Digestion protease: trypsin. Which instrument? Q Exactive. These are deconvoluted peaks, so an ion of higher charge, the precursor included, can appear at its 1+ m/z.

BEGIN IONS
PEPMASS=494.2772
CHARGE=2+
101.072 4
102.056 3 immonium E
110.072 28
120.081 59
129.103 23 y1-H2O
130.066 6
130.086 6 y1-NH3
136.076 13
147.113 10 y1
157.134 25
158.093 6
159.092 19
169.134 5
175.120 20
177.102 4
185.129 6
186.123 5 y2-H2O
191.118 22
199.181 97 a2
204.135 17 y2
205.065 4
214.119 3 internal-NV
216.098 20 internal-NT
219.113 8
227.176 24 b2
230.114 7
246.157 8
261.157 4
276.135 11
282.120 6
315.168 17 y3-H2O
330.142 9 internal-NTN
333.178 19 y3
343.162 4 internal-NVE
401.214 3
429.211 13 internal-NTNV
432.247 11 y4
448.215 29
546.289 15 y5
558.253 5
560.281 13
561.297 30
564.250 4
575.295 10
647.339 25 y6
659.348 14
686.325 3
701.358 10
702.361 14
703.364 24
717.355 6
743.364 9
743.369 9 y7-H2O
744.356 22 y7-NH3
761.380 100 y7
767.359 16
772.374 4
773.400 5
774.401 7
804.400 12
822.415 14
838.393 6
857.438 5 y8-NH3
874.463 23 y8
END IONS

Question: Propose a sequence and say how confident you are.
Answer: LLNTNVEGK, probability 0.99

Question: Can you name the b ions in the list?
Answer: b2.

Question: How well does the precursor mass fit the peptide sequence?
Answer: Error in ppm: +0.2 (calculated m/z 494.2771).

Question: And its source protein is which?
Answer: 40S ribosomal protein S18, putative (Tb10.70.1730, Q38B69), residues 16 to 24.

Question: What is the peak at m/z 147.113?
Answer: What appears at m/z 147.113 is y1, namely the last residue (K), charge 1+.